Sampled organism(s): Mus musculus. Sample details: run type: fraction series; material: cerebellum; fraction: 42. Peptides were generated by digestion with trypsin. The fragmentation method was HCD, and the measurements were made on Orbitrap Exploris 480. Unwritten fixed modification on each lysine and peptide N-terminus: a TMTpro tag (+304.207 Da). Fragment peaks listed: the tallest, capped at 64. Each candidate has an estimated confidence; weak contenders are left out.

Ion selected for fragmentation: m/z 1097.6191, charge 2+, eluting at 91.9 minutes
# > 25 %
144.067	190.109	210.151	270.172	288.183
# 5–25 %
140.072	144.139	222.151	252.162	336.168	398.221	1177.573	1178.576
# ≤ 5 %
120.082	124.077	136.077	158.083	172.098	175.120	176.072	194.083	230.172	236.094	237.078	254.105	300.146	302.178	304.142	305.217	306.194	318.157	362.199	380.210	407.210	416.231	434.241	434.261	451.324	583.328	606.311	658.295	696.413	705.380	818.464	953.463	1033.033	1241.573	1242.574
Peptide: MFLITNSPSSFVDK [tentative, 50%]
Measured neutral mass: 2193.224 Da
Identified fragments: 120.082 (F immonium), 305.217 (tag ion), 451.324 (y_1), 583.328 (b_2), 696.413 (b_3)